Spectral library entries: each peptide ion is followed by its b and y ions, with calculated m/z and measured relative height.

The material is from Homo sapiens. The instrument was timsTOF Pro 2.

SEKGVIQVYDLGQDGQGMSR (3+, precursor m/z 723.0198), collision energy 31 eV
371.708 779 b7^2
393.191 294 y3
421.243 147 b8^2
450.213 500 y4
501.267 323 b5
524.746 602 y10^2
560.288 793 b10^2
578.271 162 y5
582.259 602 y11^2
614.351 764 b6
616.830 955 b11^2
635.293 735 y6
663.791 147 y12^2
742.409 999 b7
750.320 823 y7
766.883 573 b14^2
841.478 397 b8
878.378 176 y8
935.400 632 y9
1004.541 426 b9
1048.484 147 y10
1119.568 338 b10
1163.511 749 y11
1425.643 896 y13

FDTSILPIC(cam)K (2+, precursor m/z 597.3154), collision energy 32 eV
307.143 999 y2
420.228 392 y3
517.280 981 y4
630.364 767 y5
743.448 428 y6
830.480 196 y7
887.487 464 b8
931.528 482 y8
1046.555 660 y9

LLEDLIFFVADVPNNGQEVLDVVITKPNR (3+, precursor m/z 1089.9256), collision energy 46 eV
227.175 380 b2
386.215 654 y3
471.245 428 b4
514.310 999 y4
521.306 856 y9^2
584.329 262 b5
615.357 119 y5
697.413 523 b6
827.510 119 y7
844.482 345 b7
898.487 297 y16^2
926.578 274 y8
947.013 690 y17^2
991.550 274 b8
996.547 238 y18^2
1041.605 274 y9
1054.061 404 y19^2
1089.579 701 y20^2
1090.618 119 b9
1139.114 262 y21^2
1212.648 488 y22^2
1276.682 131 b11
1286.182 785 y23^2
1342.724 119 y24^2
1375.751 131 b12
1521.301 143 y27^2

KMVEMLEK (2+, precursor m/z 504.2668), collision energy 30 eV
260.143 481 b2
276.155 721 y2
389.239 721 y3
488.254 389 b4
520.280 684 y4
619.294 629 b5
649.323 906 y5
732.378 185 b6
748.391 574 y6
861.421 962 b7
879.431 999 y7

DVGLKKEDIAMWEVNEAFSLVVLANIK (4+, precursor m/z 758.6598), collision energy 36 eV
260.197 310 y2
272.124 493 b3
374.240 209 y3
385.208 155 b4
443.237 263 b8^2
445.277 317 y4
499.779 803 b9^2
552.345 67 y10^2
558.361 479 y5
600.818 270 b11^2
657.429 999 y6
756.498 398 y7
758.379 142 b13^2
770.441 169 b7
807.913 189 b14^2
864.935 358 b15^2
869.582 236 y8
885.468 175 b8
929.456 169 b16^2
956.614 277 y9
964.975 162 b17^2
982.021 88 y17^2
998.552 67 b9
1038.509 155 b18^2
1082.025 216 b19^2
1103.682 243 y10
1138.567 142 b20^2
1174.719 203 y11
1188.101 189 b21^2
1237.635 405 b22^2
1515.751 67 b13

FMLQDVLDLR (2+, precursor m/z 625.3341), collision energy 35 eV
279.116 618 b2
288.203 640 y2
403.230 550 y3
516.314 573 y4
615.382 292 y5
730.409 775 y6
734.354 112 b6
858.468 999 y7
971.552 685 y8
1102.593 112 y9

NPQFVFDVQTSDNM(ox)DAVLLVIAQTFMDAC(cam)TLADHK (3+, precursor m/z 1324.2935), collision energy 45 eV
705.313 444 y12^2
1240.105 159 y22^2
1263.600 190 b11
1297.127 476 y23^2
1308.571 808 y11
1378.627 190 b12
1398.156 999 y25^2

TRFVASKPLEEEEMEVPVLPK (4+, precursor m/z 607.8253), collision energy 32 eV
244.166 743 y2
277.189 439 y5^2
357.250 134 y3
456.318 268 y4
500.801 524 b9^2
504.293 268 b4
553.371 317 y5
565.322 609 b10^2
575.330 658 b5
629.843 451 b11^2
652.439 634 y6
662.362 512 b6
694.364 999 b12^2
758.886 366 b13^2
771.392 439 y13^2
781.482 548 y7
790.457 280 b7
824.406 146 b14^2
938.461 158 b16^2
1000.594 268 b9
1041.565 292 y9
1387.722 451 b12

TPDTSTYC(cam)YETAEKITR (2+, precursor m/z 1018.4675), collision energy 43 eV
314.135 888 b3
389.251 999 y3
415.182 240 b4
502.214 426 b5
517.346 185 y4
603.262 222 b6
717.425 462 y6
818.473 185 y7
947.516 185 y8
1089.419 518 b9
1110.579 444 y9

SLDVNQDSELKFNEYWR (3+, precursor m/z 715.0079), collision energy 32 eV
316.150 747 b3
361.198 467 y2
415.219 112 b4
521.759 224 y7^2
524.262 999 y3
578.301 588 y8^2
642.822 233 y9^2
653.304 233 y4
657.320 93 b6
686.338 700 y10^2
743.852 205 y11^2
767.347 541 y5
807.881 224 y12^2
864.902 551 y13^2
914.416 336 y6
914.437 448 y14^2
971.950 570 y15^2
1028.492 625 y16^2
1042.510 187 y7
1155.595 93 y8
1371.669 710 y10
1486.696 205 y11

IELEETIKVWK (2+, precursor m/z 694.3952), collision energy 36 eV
243.134 681 b2
333.192 999 y2
356.218 118 b3
432.261 129 y3
485.261 787 b4
560.355 435 y4
614.303 270 b5
673.440 235 y5
715.351 141 b6
774.487 259 y6
828.435 306 b7
903.530 129 y7
1032.572 623 y8
1145.656 552 y9
1241.678 141 b10
1274.699 564 y10

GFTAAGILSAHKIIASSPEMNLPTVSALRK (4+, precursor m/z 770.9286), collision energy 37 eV
205.097 444 b2
306.145 380 b3
377.182 159 b4
416.298 999 y3
436.272 634 y8^2
448.219 904 b5
492.814 222 y9^2
505.241 365 b6
574.367 222 y5
618.325 666 b7
673.436 412 y6
726.422 412 b15^2
728.403 349 y13^2
815.435 174 y15^2
850.954 840 y16^2
871.536 888 y8
907.496 809 y17^2
964.038 349 y18^2
1028.085 666 y19^2
1049.043 539 b21^2
1098.663 349 y10
1105.586 206 b22^2

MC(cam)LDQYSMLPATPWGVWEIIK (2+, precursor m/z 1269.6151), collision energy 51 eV
648.248 470 b5
811.311 431 b6
1029.384 196 b8
1127.625 411 y9
1142.468 588 b9
1396.762 215 y12
1411.605 999 b12

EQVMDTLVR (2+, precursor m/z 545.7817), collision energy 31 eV
258.108 417 b2
274.187 110 y2
357.177 549 b3
387.271 867 y3
488.319 999 y4
603.346 845 y5
734.387 736 y6
833.455 483 y7